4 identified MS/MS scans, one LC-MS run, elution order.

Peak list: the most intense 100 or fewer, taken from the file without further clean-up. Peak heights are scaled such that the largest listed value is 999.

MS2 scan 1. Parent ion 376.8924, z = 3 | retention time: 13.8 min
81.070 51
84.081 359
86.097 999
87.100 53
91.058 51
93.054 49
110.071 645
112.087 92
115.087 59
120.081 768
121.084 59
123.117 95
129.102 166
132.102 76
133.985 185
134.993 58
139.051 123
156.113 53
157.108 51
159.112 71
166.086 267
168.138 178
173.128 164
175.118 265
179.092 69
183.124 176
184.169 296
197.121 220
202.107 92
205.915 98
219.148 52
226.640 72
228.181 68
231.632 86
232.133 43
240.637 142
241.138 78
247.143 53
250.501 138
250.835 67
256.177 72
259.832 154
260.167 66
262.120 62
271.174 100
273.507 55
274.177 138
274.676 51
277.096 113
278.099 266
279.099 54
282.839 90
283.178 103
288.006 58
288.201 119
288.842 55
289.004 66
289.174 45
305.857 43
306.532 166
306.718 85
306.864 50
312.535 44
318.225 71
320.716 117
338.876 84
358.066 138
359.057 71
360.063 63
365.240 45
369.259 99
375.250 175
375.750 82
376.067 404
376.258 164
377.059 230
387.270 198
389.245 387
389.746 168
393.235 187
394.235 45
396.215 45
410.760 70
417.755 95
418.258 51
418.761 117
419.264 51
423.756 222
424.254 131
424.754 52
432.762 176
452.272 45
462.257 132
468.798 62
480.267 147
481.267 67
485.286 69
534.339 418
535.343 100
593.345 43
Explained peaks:
166.09: y1
157.11: b2++
320.72: b5++
389.25: b6++
432.76: b7++
247.14: y2-H2O
423.76: b7-H2O++
86.10: immonium L/I
110.07: immonium H
112.09: immonium R-NH3
120.08: immonium F
87.10: immonium L/I isotope
121.08: immonium F isotope
389.75: b6++ isotope
424.25: b7-H2O++ isotope
424.75: b7-H2O++ 2nd isotope
Interpretation: RRLTLHSVF
Match probability: 0.99
Runners-up: none close
Order not shown by the fragments: L3-L5

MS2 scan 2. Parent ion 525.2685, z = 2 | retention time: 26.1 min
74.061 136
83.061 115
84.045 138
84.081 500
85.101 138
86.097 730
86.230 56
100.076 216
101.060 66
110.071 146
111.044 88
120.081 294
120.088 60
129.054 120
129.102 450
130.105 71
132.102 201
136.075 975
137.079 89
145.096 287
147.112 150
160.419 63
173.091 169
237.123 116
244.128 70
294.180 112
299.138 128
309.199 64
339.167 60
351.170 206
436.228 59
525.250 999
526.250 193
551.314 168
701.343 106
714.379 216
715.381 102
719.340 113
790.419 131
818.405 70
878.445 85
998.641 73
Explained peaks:
147.11: y1
294.18: y2
551.31: y5
714.38: y6
173.09: b2
129.10: y1-H2O
145.10: a2
74.06: immonium T
84.08: immonium K-NH3
86.10: immonium L/I
120.08: immonium F
136.08: immonium Y
130.11: y1-H2O isotope
137.08: immonium Y isotope
715.38: y6 isotope
Interpretation: ATYYGSLFK
Match probability: 0.99
Runners-up: none close
Order not shown by the fragments: A1-T2, G5-L7

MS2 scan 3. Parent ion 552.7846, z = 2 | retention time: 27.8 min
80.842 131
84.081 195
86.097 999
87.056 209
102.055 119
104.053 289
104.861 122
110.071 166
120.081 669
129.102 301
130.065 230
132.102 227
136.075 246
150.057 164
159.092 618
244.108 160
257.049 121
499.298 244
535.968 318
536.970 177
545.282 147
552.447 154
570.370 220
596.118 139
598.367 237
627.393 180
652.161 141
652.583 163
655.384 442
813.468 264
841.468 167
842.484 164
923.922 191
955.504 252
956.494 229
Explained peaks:
150.06: y1
499.30: b4
598.37: b5
655.38: b6
841.47: b7
955.50: b8
570.37: a5
627.39: a6
813.47: a7
244.11: int. GW
86.10: immonium L/I
87.06: immonium N
104.05: immonium M
159.09: immonium W
Interpretation: RTLQVGWNM
Match probability: 0.99
Runners-up: none close
Order not shown by the fragments: R1-Q4

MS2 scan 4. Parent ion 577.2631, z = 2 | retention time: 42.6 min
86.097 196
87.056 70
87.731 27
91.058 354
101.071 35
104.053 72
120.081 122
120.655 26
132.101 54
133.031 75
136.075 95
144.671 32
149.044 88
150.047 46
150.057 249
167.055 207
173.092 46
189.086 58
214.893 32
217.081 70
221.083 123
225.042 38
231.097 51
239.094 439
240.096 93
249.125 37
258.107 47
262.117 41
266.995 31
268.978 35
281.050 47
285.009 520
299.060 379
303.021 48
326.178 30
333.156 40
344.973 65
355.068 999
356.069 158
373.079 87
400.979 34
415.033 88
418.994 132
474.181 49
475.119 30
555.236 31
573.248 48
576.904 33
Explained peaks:
150.06: y1
249.13: y2
217.08: b2
474.18: b4
573.25: b5
555.24: b5-H2O
189.09: a2
87.06: immonium N
101.07: immonium Q
104.05: immonium M
120.08: immonium F
Interpretation: SEEQVFNAVM
Match probability: 0.90
Runners-up: none close
Order not shown by the fragments: S1-E2, E3-Q4, F6-A8

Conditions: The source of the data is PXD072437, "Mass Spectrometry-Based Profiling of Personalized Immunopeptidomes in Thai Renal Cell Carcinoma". Sample organism: Homo sapiens. Immunopeptidomes of renal cell carcinoma tumours from 13 patients were profiled to find tumour-specific HLA class I ligands and neoantigens. Patient exome sequencing gave personalised protein databases. Peptides were identified by database search and de novo sequencing, and each tumour's peptides were fractionated and run as a fraction series. Experimental condition: material: kidney tumour tissue; clinical group: renal cell carcinoma; extract: HLA class I immunopeptides (W6/32 immunoprecipitation); fraction: 4. Peptides analyzed as is, no protease digest. The experiment used Q Exactive HF as its mass spectrometer.